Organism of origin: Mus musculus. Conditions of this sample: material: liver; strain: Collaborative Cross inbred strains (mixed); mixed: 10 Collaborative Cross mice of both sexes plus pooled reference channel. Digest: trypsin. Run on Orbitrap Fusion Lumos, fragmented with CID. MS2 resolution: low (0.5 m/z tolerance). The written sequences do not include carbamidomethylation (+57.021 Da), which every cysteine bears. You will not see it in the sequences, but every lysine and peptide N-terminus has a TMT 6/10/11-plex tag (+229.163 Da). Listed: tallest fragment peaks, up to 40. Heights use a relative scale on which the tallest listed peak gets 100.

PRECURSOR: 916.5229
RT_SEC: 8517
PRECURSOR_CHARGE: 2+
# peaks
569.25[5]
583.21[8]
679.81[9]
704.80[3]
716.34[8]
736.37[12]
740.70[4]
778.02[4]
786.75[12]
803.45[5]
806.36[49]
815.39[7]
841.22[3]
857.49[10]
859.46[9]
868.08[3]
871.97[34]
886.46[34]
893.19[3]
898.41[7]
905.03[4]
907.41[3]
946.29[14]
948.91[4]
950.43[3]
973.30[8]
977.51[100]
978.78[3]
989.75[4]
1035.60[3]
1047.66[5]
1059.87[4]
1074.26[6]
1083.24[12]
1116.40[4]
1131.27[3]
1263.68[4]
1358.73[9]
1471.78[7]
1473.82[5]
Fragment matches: y9 = 859.46; y10 = 946.29; y13 = 1263.68; y15 = 1473.82; b3 = 569.25; b4 = 716.34; b6 = 886.46; b11 = 1358.73; b12 = 1471.78; parent-H2O++ = 907.41
Assignment: EPLFGISTGNIITGLA
Probability correct: 99%
Mods: only the fixed ones; Chemical formula: C81[13C]4H139N18[15N]O25; Precursor mass error: +1.0 ppm; Backbone bonds with an ion: 7 of 15; Protein match: Carbamoyl-phosphate synthase [ammonia], mitochondrial (Cps1, Q8C196); Taxon: Mus musculus; Cleavage: one end was not made by the enzyme; Residues the ladder does not order: P2-L3, G5-I6, T8-I11, T13-A16